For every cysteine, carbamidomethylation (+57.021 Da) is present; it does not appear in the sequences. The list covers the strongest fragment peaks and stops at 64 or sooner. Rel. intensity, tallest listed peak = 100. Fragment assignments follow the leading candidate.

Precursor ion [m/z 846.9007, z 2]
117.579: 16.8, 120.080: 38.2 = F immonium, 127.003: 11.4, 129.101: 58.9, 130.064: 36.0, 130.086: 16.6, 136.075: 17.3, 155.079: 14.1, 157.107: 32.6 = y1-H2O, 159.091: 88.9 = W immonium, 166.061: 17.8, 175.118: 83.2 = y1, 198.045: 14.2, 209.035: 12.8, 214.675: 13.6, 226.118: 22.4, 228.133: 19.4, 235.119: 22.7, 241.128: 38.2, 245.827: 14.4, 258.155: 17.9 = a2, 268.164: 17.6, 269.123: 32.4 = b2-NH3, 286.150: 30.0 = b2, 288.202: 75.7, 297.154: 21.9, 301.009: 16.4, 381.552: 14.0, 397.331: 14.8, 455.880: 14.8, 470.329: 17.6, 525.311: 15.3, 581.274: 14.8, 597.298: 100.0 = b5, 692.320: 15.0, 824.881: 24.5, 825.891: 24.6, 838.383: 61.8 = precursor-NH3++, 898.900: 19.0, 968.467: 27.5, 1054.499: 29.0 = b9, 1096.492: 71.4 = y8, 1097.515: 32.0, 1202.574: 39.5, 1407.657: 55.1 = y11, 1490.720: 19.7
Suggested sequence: REPVDCTPVWFMR, probability 90%
Mods: only the fixed ones
Chemical formula: C75H113N21O20S2
Precursor error: -2.6 ppm
Intensity explained: 45%
Bond coverage: 4 of 12
From protein: Uroporphyrinogen decarboxylase (hemE, A0A0K2G989)
Protein positions: 11-23
Neutral mass: 1691.787 Da
Residues the ladder does not order: R1-E2, P3-D5, C6-V9, W10-M12

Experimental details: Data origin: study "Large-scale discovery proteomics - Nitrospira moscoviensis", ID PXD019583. Taxon: Nitrospira moscoviensis. Deep discovery proteomics of the nitrite-oxidizing bacterium Nitrospira moscoviensis grown on nitrite in a membrane bioreactor, to confirm expression of a genome-scale metabolic model. A soluble/whole-cell protein digest was split into 8 high pH reversed-phase fractions, and a membrane protein fraction was digested with five protease schemes; each was injected in duplicate. Digestion of the proteins employed trypsin. The measurements were made on Q Exactive.